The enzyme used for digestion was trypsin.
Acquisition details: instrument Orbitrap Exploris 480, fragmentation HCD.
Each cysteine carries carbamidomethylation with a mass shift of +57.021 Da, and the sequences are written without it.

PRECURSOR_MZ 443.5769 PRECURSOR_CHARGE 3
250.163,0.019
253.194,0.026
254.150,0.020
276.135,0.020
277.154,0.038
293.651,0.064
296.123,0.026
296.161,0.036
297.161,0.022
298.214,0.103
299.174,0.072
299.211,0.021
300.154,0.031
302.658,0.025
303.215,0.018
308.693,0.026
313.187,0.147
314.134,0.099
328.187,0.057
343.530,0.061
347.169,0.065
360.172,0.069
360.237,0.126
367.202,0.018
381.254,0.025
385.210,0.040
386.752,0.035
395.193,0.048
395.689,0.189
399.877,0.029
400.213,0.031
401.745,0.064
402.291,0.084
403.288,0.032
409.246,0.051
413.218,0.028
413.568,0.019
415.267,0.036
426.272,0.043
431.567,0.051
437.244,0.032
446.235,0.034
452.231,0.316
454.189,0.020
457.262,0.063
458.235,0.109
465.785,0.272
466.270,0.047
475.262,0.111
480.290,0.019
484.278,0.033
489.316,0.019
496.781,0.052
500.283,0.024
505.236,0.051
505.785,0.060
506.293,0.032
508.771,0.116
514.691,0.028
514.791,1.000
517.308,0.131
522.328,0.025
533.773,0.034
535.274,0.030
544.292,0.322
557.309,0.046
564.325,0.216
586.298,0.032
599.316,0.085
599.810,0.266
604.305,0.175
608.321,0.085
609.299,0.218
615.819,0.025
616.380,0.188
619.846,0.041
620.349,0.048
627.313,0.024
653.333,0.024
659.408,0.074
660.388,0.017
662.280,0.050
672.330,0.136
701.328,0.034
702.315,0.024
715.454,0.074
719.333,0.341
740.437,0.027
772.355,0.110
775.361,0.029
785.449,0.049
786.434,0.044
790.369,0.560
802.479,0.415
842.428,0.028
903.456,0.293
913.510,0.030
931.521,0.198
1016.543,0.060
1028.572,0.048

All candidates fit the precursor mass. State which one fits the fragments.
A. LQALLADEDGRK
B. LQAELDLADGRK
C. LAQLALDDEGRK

Candidate A: LQALLADEDGRK. The counts of b and y ions that match are 17 for A, 8 for B and 13 for C.

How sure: secure, 99%
Peaks accounted for: 293.65 (y5-H2O^2+), 296.16 (b3-NH3), 298.21 (internal ALL), 300.15 (internal LAD), 302.66 (y5^2+), 303.22 (y2), 313.19 (b3), 360.17 (y6^2+), 360.24 (y3), 395.69 (y7^2+), 409.25 (b4-NH3), 426.27 (b4), 452.23 (y8^2+), 458.24 (y4-NH3), 475.26 (y4), 508.77 (y9^2+), 522.33 (b5-NH3), 544.29 (y10^2+), 586.30 (y5-H2O), 599.32 (y11-H2O^2+), 599.81 (y11-NH3^2+), 604.31 (y5), 608.32 (y11^2+), 701.33 (y6-H2O), 719.33 (y6), 772.36 (y7-H2O), 790.37 (y7), 903.46 (y8), 1016.54 (y9)
Probable second peptide in the scan: AQVPESVVDKVR/3 at m/z 442.92, with 299.17 (b3), 517.31 (y4), 616.38 (y5), 802.48 (y7), 931.52 (y8), 1028.57 (y9)